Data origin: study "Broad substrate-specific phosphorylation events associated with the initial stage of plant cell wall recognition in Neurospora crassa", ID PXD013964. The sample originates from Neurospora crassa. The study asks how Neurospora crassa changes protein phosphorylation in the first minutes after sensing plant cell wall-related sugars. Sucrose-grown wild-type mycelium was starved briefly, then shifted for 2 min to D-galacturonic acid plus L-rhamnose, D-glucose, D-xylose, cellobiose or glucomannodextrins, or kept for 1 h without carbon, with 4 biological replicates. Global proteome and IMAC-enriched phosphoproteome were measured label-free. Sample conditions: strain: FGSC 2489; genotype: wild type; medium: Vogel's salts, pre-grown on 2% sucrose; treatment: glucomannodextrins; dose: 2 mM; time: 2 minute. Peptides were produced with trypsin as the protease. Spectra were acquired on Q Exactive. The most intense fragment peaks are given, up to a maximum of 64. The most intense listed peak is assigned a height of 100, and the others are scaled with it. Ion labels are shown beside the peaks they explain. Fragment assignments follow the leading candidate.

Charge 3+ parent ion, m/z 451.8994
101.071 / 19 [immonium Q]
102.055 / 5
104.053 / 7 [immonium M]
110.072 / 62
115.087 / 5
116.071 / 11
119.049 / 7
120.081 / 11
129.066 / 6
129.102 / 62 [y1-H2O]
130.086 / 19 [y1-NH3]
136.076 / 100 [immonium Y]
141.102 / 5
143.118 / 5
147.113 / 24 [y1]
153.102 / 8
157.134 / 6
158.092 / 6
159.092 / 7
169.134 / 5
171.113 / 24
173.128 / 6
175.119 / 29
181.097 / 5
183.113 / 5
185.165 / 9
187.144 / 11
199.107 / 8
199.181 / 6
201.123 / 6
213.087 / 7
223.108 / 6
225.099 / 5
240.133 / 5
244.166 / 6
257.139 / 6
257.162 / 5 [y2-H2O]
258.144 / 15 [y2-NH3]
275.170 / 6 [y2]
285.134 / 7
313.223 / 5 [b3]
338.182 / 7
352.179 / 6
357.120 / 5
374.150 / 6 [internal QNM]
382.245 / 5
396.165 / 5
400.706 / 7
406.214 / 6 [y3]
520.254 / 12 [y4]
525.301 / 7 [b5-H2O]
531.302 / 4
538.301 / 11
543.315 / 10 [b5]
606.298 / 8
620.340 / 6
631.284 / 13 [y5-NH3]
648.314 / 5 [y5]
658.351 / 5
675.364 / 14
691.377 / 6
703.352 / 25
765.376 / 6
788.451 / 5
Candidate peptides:
1) KLAE[+14.0157]SYQNMQK - probable
Molecular formula: C58H96N16O19S
Mass error: +0.4 ppm
Matched intensity: 43%
Bonds covered: 7 of 10
Protein's organism: Neurospora crassa
Measured neutral mass: 1352.676 Da